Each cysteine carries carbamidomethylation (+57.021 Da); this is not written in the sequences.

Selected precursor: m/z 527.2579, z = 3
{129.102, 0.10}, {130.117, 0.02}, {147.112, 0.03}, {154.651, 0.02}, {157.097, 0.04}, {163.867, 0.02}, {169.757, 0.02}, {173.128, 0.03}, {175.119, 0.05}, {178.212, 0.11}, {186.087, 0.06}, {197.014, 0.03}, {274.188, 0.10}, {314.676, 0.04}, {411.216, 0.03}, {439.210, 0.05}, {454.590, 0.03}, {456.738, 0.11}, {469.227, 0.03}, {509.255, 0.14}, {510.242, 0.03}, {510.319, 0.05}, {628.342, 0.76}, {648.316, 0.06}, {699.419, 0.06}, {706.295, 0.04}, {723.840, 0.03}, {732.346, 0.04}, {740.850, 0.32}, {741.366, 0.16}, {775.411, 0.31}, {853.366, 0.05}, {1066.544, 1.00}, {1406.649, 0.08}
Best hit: VGQNDPGHFPQEVR - 99%
Modifications: none
Calculated mass: 1578.7539 Da
Precursor mass error: -1.3 ppm
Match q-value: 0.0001
Measured neutral mass: 1578.752 Da
Annotation: 1066.544 y9 | 628.342 y5 | 740.850 y13 2+ | 775.411 y6 | 456.738 y7 2+ | 274.188 y2 | 129.102 a2 | 1406.649 y12-NH3 | 648.316 y11 2+ | 186.087 GQ internal | 439.210 PGHF internal | 175.119 y1 | 157.097 b2 | 314.676 y5 2+

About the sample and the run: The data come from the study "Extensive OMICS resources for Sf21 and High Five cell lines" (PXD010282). Species in the dataset: Spodoptera frugiperda and Trichoplusia ni. Sample conditions: strain: High Five; material: cells; extract: tryptic peptides, high pH reversed-phase prefractionated; method: MaxQuant Andromeda peak list, HCD FTMS. Enzyme used for proteolysis: trypsin. Fragments with a clear isotope pattern were recalculated as singly charged ions.